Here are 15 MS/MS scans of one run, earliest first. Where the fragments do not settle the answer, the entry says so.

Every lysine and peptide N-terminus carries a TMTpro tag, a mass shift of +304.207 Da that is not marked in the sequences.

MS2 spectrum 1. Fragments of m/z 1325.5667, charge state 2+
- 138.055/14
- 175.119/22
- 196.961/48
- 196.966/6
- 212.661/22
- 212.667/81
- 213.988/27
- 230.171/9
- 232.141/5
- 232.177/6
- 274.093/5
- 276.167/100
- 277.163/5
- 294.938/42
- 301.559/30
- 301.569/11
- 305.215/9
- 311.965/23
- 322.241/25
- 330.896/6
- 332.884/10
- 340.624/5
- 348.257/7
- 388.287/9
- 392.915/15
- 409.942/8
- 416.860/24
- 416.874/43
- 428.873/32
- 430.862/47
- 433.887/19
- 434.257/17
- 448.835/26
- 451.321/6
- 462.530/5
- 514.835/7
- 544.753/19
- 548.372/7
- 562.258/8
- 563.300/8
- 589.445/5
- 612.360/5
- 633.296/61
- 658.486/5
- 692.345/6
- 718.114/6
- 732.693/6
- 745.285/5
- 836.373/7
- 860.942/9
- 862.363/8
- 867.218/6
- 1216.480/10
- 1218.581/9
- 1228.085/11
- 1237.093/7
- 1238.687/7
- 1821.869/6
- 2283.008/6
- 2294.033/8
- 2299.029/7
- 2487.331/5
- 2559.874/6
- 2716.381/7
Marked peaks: 175.119: y1+ +R, 276.167: y2+ +T, 562.258: y5+ +GND, 633.296: y6+ +A, 862.363: y9+ +GGD, 434.257: b1+ +E, 563.300: b2+ +E, 692.345: b3+ +E, 1238.687: b5+ +NK, 305.215: whole tag
ID: EEENKS[Phospho]SS[Phospho]EGGDAGNDTR [tentative] / EEENKS[Phospho]S[Phospho]SEGGDAGNDTR [speculative] / EEENKSS[Phospho]S[Phospho]EGGDAGNDTR [speculative]
The fragments leave the site open.

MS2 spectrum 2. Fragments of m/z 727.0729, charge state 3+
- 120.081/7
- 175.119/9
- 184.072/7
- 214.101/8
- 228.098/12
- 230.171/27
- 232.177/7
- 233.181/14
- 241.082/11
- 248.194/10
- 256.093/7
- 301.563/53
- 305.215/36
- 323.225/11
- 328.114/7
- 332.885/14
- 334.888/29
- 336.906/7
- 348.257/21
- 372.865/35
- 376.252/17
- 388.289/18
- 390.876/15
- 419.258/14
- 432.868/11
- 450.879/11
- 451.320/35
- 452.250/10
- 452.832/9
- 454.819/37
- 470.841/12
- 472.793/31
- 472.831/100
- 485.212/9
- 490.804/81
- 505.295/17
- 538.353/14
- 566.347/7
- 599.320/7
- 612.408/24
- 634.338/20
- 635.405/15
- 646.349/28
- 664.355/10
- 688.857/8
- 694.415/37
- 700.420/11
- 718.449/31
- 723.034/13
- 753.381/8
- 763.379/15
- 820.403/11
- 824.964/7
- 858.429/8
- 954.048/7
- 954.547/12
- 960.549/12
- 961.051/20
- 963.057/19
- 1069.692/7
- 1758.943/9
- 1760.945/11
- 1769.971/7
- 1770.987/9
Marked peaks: 451.320: y1+ +K, 538.353: y2+ +S, 635.405: y3+ +P, 612.408: y5++ +RK, 718.449: y7++ +PD, 1760.945: y10+ +TGS[Phospho], 419.258: b1+ +N, 646.349: b4-H3PO4+, 858.429: b6-H3PO4+, 694.415: prec-H3PO4+++, 305.215: whole tag
ID: NTGS[Phospho]PDRKPSK [fair] / NT[Phospho]GSPDRKPSK [speculative]
The fragments leave the site open.

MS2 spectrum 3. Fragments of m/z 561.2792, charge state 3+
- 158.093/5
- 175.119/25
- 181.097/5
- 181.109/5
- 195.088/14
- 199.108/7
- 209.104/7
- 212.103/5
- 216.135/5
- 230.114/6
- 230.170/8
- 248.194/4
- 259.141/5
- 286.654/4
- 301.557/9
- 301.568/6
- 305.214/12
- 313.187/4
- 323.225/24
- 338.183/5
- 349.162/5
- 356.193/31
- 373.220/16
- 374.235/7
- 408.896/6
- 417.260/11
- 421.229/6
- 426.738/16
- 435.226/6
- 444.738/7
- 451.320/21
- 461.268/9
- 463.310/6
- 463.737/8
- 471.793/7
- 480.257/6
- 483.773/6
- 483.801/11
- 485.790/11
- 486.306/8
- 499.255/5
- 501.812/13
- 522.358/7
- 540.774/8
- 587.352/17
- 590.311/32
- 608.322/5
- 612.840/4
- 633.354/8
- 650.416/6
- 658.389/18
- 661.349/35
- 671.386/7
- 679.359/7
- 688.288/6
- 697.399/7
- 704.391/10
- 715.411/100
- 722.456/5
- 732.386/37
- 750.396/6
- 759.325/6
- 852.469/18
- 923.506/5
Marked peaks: 175.119: y1+ +R, 373.220: y3+ +PT, 486.306: y4+ +L, 587.352: y5+ +T, 658.389: y6+ +A, 715.411: y7+ +G, 852.469: y8+ +H, 426.738: y8++, 923.506: y9+ +A, 688.288: b3+ +S[Phospho]SE, 759.325: b4+ +A, 158.093: y1-NH3+, 259.141: y2-NH3+, 356.193: y3-NH3+, 697.399: y7-H2O+, 461.268: b2-H3PO4+, 590.311: b3-H3PO4+, 661.349: b4-H3PO4+, 732.386: b5-H3PO4+, 435.226: b6-H3PO4++, 463.737: b7-H3PO4++, 499.255: b8-H3PO4++, 181.097: internal-PT-H2O, 181.109: internal-AH-CO, 195.088: internal-HG, 199.108: internal-PT, 209.104: internal-AH, 212.103: internal-GAT-H2O, 230.114: internal-GAT, 305.214: whole tag
ID: S[Phospho]SEAAHGATLPTR [fair] / SS[Phospho]EAAHGATLPTR [speculative]
The fragments leave the site open.

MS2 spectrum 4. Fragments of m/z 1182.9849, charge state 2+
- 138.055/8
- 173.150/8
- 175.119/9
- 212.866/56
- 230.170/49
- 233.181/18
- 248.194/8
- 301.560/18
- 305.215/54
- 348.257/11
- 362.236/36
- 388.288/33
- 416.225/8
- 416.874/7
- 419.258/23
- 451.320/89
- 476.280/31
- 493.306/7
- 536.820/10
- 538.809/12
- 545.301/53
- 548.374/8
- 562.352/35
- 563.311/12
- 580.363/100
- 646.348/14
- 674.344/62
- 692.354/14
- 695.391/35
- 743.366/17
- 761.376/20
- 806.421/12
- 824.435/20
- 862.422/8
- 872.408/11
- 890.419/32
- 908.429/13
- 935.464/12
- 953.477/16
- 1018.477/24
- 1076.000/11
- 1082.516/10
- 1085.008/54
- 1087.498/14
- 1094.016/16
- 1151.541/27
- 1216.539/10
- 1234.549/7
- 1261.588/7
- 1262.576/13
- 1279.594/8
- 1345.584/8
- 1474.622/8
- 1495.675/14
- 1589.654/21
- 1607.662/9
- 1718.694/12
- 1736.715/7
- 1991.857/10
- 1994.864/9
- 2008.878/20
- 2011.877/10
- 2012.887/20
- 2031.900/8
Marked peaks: 451.320: y1+ +K, 580.363: y2+ +E, 695.391: y3+ +D, 824.435: y4+ +E, 953.477: y5+ +E, 1082.516: y6+ +E, 362.236: b1+ +G, 419.258: b2+ +G, 476.280: b3+ +G, 563.311: b4+ +S, 692.354: b5+ +E, 562.352: y2-H2O+, 806.421: y4-H2O+, 935.464: y5-H2O+, 1151.541: y7-H3PO4+, 1279.594: y8-H3PO4+, 545.301: b4-H2O+, 674.344: b5-H2O+, 761.376: b6-H3PO4+, 890.419: b7-H3PO4+, 1018.477: b8-H3PO4+, 305.215: whole tag
ID: GGGSES[Phospho]EQS[Phospho]EEEDEK [good]

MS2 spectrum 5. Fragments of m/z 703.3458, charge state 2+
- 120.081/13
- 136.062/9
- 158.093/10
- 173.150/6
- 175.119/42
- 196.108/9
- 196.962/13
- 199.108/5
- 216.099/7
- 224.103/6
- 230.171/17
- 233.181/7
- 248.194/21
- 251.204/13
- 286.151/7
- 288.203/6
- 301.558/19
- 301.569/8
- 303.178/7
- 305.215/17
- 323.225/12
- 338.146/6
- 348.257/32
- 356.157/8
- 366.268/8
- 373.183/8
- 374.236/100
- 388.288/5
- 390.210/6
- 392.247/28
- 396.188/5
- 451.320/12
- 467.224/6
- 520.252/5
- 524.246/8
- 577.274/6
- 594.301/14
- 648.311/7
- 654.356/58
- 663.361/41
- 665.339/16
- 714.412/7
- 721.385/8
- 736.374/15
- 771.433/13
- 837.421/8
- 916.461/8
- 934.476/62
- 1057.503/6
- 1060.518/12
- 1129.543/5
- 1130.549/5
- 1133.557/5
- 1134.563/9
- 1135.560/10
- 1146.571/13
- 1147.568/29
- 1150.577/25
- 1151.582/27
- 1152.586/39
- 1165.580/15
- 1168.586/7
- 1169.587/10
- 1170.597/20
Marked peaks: 175.119: y1+ +R, 303.178: y2+ +Q, 390.210: y3+ +S, 594.301: y5+ +GF, 665.339: y6+ +A, 736.374: y7+ +A, 837.421: y8+ +T, 934.476: y9+ +P, 158.093: y1-NH3+, 286.151: y2-NH3+, 373.183: y3-NH3+, 520.252: y4-NH3+, 577.274: y5-NH3+, 648.311: y6-NH3+, 916.461: y9-H2O+, 714.412: b5-H3PO4+, 771.433: b6-H3PO4+, 654.356: prec-H3PO4++, 120.081: imm F, 305.215: whole tag
ID: S[Phospho]PTAAGFSQR [firm]

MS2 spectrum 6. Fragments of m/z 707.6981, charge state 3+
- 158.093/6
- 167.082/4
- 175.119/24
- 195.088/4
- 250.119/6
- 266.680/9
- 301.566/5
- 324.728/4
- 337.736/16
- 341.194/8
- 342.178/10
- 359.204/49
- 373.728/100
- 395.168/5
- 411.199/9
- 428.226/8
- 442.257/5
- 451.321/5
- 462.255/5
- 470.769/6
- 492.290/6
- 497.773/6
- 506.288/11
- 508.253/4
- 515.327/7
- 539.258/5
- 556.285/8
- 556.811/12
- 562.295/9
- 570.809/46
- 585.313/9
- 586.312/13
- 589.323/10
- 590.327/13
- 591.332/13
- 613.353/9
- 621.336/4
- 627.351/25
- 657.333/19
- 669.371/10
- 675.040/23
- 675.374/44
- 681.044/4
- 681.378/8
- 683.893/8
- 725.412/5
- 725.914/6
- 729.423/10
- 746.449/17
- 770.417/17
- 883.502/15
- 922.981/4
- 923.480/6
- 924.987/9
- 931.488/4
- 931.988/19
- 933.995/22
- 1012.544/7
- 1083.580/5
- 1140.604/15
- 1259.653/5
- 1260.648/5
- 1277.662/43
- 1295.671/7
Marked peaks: 175.119: y1+ +R, 359.204: y3+ +PS, 266.680: b2++ +AR, 746.449: b4+ +VD, 373.728: b4++, 883.502: b5+ +H, 442.257: b5++, 470.769: b6++ +G, 506.288: b7++ +A, 1140.604: b8+ +E, 570.809: b8++, 627.351: b9++ +I, 683.893: b10++ +I, 158.093: y1-NH3+, 341.194: y3-H2O+, 342.178: y3-NH3+, 428.226: y4-H3PO4+, 556.285: y5-H3PO4+, 657.333: y6-H3PO4+, 770.417: y7-H3PO4+, 1012.544: y9-H3PO4+, 1083.580: y10-H3PO4+, 1277.662: y12-H3PO4+, 515.327: b2-NH3+, 729.423: b4-NH3+, 462.255: b6-NH3++, 497.773: b7-NH3++, 562.295: b8-NH3++, 675.374: b10-NH3++, 725.412: b11-H2O++, 675.040: prec-H3PO4+++, 195.088: internal-HG, 395.168: internal-HGAE, 725.914: b11-H2O++ isotope
ID: ARVDHGAEIITQS[Phospho]PSR [good]

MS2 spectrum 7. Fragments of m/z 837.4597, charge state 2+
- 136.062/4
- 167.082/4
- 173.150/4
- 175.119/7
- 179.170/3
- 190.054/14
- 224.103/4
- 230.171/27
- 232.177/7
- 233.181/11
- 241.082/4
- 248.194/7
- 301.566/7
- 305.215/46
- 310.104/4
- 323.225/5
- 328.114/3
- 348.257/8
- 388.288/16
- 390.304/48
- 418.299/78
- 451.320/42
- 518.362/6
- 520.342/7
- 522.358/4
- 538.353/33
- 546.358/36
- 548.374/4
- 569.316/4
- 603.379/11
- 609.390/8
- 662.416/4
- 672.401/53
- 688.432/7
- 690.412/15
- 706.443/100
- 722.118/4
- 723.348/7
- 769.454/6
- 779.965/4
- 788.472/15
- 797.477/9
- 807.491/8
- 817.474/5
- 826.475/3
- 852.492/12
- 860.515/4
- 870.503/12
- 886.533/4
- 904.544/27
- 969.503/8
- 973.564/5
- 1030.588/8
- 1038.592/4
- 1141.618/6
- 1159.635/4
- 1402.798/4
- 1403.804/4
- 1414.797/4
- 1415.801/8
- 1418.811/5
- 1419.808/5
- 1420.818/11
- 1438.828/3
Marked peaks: 451.320: y1+ +K, 538.353: y2+ +S, 609.390: y3+ +A, 706.443: y4+ +P, 807.491: y5+ +T, 904.544: y6+ +P, 418.299: b1+ +I, 546.358: b2+ +Q, 603.379: b3+ +G, 520.342: y2-H2O+, 688.432: y4-H2O+, 886.533: y6-H2O+, 973.564: y7-H3PO4+, 1030.588: y8-H3PO4+, 672.401: b4-H3PO4+, 769.454: b5-H3PO4+, 870.503: b6-H3PO4+, 1038.592: b8-H3PO4+, 390.304: a1+, 518.362: a2+, 788.472: prec-H3PO4++, 305.215: whole tag
ID: IQGS[Phospho]PTPASK [firm]

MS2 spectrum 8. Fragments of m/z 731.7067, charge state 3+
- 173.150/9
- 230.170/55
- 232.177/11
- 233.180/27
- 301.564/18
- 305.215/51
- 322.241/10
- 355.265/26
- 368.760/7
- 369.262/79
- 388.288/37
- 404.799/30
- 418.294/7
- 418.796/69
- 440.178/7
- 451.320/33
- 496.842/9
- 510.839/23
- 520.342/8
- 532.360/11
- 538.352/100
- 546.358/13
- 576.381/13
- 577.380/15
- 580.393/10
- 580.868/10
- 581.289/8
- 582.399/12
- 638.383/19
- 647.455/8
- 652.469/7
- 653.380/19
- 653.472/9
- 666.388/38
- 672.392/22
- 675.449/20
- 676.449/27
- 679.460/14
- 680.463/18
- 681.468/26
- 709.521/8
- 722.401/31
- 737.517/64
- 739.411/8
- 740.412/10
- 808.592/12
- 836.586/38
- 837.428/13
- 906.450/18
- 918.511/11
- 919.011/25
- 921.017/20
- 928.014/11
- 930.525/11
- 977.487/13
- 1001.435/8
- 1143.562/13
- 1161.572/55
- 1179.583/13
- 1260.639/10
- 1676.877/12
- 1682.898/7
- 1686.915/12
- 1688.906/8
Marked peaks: 451.320: y1+ +K, 538.352: y2+ +S, 653.380: y3+ +D, 737.517: b1+ +K, 369.262: b1++, 836.586: b2+ +V, 418.796: b2++, 510.839: b4++ +PS, 546.358: b5++ +A, 520.342: y2-H2O+, 722.401: y4-H3PO4+, 837.428: y5-H3PO4+, 580.868: b6-H3PO4++, 638.383: b7-H3PO4++, 709.521: a1+, 808.592: a2+, 305.215: whole tag
ID: KVPSAS[Phospho]DS[Phospho]DSK [firm]

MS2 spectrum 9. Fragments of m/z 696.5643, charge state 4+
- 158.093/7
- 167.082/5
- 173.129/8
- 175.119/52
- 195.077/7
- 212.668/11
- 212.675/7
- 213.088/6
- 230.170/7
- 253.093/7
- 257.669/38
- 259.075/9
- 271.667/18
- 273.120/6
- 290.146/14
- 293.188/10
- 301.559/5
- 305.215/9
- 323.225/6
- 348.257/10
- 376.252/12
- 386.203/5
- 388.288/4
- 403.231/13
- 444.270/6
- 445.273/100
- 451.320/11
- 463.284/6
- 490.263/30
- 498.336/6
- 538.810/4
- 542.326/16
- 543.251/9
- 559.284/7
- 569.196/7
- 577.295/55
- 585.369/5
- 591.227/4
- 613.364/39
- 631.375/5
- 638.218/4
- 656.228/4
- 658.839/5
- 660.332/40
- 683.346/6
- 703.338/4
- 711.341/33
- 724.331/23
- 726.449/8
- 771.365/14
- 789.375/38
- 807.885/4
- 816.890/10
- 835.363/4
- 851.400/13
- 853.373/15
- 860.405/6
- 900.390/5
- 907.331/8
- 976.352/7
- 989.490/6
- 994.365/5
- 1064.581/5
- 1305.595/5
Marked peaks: 175.119: y1+ +R, 290.146: y2+ +D, 403.231: y3+ +L, 490.263: y4+ +S, 577.295: y5+ +S, 724.331: y6+ +M[Oxidation], 853.373: y7+ +E, 376.252: b1+ +A, 543.251: b2+ +S[Phospho], 711.341: b4+ +PA, 158.093: y1-NH3+, 273.120: y2-NH3+, 386.203: y3-NH3+, 559.284: y5-H2O+, 660.332: y6-CH4SO+, 789.375: y7-CH4SO+, 835.363: y7-H2O+, 989.490: y9-CH4SO+, 1305.595: y13-CH4SO+, 445.273: b2-H3PO4+, 542.326: b3-H3PO4+, 613.364: b4-H3PO4+, 726.449: b5-H3PO4+, 1064.581: b9-H3PO4+, 658.839: b11-H3PO4++, 816.890: b15-H3PO4++, 860.405: b16-H3PO4++, 900.390: b16-H2O++, 348.257: a1+, 683.346: a4+, 253.093: internal-HD, 305.215: whole tag
ID: AS[Phospho]PALGSGHHDGSGDSLEM[Oxidation]SSLDR [firm]

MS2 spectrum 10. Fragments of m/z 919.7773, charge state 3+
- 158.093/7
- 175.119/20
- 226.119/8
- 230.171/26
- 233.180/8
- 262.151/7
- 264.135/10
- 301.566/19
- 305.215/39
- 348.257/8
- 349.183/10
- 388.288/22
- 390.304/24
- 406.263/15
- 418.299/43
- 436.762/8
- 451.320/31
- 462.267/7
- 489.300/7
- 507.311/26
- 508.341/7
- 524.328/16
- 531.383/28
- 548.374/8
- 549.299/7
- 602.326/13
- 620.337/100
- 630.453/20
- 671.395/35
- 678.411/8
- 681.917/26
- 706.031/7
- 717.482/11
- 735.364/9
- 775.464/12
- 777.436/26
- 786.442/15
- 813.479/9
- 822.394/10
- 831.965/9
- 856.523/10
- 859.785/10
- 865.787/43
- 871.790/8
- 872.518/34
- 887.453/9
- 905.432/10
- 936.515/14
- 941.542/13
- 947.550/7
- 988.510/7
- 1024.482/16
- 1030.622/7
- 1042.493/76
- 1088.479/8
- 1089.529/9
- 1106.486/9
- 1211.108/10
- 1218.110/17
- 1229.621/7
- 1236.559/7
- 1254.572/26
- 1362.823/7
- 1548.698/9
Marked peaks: 175.119: y1+ +R, 262.151: y2+ +S, 349.183: y3+ +S, 462.267: y4+ +I, 549.299: y5+ +S, 620.337: y6+ +A, 735.364: y7+ +D, 822.394: y8+ +S, 1106.486: y10+ +HM[Oxidation], 418.299: b1+ +I, 531.383: b2+ +L, 630.453: b3+ +V, 717.482: b4+ +S, 524.328: b7++ +SSR, 158.093: y1-NH3+, 602.326: y6-H2O+, 905.432: y9-CH4SO+, 1042.493: y10-CH4SO+, 1088.479: y10-H2O+, 1254.572: y12-CH4SO+, 1030.622: b7-NH3+, 671.395: b10-H3PO4++, 777.436: b12-H3PO4++, 390.304: a1+, 305.215: whole tag
ID: ILVSSSRPQS[Phospho]PDHM[Oxidation]SDASISSR [firm]

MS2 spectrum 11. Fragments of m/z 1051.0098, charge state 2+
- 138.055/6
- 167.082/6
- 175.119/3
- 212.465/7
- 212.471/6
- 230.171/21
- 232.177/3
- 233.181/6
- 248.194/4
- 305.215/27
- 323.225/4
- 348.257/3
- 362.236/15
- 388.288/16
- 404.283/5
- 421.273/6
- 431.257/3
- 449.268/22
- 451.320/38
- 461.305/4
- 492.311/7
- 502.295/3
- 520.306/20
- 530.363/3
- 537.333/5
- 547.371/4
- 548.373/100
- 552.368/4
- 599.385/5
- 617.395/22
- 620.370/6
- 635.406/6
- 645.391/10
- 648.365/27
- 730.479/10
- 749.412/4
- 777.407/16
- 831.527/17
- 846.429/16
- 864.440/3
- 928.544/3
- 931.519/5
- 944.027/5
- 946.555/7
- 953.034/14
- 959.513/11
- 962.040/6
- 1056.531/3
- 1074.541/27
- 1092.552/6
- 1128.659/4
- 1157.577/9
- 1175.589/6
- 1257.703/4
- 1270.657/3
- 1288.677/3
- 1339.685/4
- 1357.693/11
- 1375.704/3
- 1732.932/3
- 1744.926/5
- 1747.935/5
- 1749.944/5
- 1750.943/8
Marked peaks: 451.320: y1+ +K, 548.373: y2+ +P, 362.236: b1+ +G, 449.268: b2+ +S, 520.306: b3+ +A, 648.365: b4+ +Q, 777.407: b5+ +E, 530.363: y2-H2O+, 617.395: y3-H3PO4+, 730.479: y4-H3PO4+, 831.527: y5-H3PO4+, 946.555: y6-H3PO4+, 431.257: b2-H2O+, 502.295: b3-H2O+, 846.429: b6-H3PO4+, 959.513: b7-H3PO4+, 1074.541: b8-H3PO4+, 1175.589: b9-H3PO4+, 1288.677: b10-H3PO4+, 421.273: a2+, 492.311: a3+, 620.370: a4+, 749.412: a5+, 305.215: whole tag
ID: GSAQES[Phospho]LDTIS[Phospho]PK [firm]

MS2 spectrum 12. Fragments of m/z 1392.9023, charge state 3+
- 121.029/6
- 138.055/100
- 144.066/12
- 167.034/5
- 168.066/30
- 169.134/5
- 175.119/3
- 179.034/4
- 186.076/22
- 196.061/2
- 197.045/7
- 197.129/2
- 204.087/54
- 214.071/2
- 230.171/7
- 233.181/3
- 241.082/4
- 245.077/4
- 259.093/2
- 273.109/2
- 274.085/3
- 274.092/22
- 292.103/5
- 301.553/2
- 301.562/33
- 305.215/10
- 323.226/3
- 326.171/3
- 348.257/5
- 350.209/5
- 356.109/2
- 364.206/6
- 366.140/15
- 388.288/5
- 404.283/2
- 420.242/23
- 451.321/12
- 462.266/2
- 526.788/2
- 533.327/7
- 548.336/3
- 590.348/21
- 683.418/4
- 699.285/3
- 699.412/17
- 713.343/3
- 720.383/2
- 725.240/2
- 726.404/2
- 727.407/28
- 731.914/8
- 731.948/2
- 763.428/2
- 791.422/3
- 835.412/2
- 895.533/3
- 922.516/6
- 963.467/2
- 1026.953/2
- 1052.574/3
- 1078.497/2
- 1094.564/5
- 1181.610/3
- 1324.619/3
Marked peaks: 922.516: y5+, 1094.564: y7+ +GD, 1324.619: y9+ +DD, 420.242: b1+ +D, 533.327: b2+ +L, 590.348: b3+ +G, 727.407: b4+ +H, 364.206: b4++, 462.266: b6++ +PV, 1052.574: b7+ +E, 526.788: b7++, 1181.610: b8+ +E, 713.343: b10++ +ED, 1026.953: b16-H3PO4++, 699.412: a4+, 305.215: whole tag
ID: DLGHPVEEEDES[Phospho]GDQEDDDDEIDDGDKDQDI [good]

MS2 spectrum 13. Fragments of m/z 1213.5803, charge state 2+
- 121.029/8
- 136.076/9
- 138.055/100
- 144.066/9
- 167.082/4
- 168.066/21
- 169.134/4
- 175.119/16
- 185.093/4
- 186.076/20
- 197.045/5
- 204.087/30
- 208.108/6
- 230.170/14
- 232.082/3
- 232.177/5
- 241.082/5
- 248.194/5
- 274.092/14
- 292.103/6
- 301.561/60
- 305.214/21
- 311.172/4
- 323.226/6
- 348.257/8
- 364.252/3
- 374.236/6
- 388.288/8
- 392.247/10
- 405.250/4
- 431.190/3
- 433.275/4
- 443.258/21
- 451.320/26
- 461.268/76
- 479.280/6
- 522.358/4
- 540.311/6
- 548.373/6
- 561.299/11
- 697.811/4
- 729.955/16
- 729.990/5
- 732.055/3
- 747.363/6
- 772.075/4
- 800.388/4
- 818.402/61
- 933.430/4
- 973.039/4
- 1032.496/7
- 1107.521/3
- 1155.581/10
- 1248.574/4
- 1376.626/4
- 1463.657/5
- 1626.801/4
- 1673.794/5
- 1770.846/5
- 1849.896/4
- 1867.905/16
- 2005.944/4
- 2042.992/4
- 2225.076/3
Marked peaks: 175.119: y1+ +R, 561.299: y5+, 747.363: y7+ +GE, 818.402: y8+ +A, 933.430: y9+ +D, 1032.496: y10+ +V, 1248.574: y12+ +SE, 1376.626: y14+ +GA, 1463.657: y15+ +S, 1673.794: y17+ +PL, 1770.846: y18+ +P, 1867.905: y19+ +P, 392.247: b1+ +S, 431.190: y4-NH3+, 800.388: y8-H2O+, 1849.896: y19-H2O+, 461.268: b2-H3PO4+, 364.252: a1+, 405.250: internal-PPPL, 305.214: whole tag
ID: SS[Phospho]PPPLSGASEVDAGELGSER [good]

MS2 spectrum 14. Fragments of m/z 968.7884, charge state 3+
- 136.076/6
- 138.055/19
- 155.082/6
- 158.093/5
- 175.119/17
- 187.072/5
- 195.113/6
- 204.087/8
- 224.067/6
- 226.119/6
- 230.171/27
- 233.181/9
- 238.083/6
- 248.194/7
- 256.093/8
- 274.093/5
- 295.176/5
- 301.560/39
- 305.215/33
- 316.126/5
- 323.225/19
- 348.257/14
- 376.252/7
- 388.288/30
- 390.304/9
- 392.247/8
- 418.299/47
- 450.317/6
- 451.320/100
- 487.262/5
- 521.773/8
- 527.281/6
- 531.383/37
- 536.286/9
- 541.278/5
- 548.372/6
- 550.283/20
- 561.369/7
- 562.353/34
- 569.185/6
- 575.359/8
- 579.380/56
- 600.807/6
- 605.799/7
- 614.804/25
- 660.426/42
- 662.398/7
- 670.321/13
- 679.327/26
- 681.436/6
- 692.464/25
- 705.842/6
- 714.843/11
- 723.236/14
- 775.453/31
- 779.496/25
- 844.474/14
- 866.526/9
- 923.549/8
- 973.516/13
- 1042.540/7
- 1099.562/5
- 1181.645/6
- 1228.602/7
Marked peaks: 451.320: y1+ +K, 579.380: y2+ +Q, 692.464: y3+ +L, 779.496: y4+ +S, 866.526: y5+ +S, 923.549: y6+ +G, 1181.645: y9+ +GSN, 418.299: b1+ +L, 531.383: b2+ +L, 660.426: b3+ +E, 775.453: b4+ +D, 561.369: y2-H2O+, 562.353: y2-NH3+, 844.474: b5-H3PO4+, 973.516: b6-H3PO4+, 390.304: a1+, 187.072: internal-GE, 316.126: internal-GSNG, 305.215: whole tag
ID: LLEDS[Phospho]ES[Phospho]GEEAVGSNGSSLQK [good]

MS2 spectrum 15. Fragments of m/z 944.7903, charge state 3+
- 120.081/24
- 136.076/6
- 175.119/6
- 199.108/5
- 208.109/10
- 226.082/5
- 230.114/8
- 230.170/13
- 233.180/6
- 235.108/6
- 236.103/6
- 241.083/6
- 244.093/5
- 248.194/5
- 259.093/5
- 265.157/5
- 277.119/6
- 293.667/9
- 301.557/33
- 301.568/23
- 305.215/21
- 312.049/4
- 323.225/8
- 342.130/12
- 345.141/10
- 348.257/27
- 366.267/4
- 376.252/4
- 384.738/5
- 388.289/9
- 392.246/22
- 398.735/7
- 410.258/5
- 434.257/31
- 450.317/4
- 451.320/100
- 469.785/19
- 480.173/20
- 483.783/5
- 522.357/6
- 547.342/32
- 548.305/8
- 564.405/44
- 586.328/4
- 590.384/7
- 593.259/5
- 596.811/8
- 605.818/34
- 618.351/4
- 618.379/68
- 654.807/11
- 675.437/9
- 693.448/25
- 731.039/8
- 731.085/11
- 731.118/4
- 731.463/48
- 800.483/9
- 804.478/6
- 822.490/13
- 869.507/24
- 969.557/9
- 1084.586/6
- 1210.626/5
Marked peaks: 451.320: y1+ +K, 564.405: y2+ +L, 693.448: y3+ +E, 822.490: y4+ +E, 969.557: y5+ +F, 1084.586: y6+ +D, 434.257: b1+ +E, 547.342: b2+ +L, 618.379: b3+ +A, 731.463: b4+ +L, 675.437: y3-H2O+, 804.478: y4-H2O+, 800.483: b5-H3PO4+, 590.384: a3+, 230.114: internal-TQ, 241.083: internal-EE-H2O, 244.093: internal-QD, 259.093: internal-EE, 277.119: internal-FE, 342.130: internal-PED, 345.141: internal-TQD, 120.081: imm F, 305.215: whole tag
ID: ELALS[Phospho]S[Phospho]PEDLTQDFEELK [good]

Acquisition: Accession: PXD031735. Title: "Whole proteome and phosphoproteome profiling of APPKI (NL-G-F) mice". In terms of species, the sample is from Mus musculus. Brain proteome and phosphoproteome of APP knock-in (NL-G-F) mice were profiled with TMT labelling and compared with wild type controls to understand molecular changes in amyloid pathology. Recorded for this sample: material: brain. The digesting enzyme was trypsin. MS instrument: Q Exactive HF | fragmentation: HCD.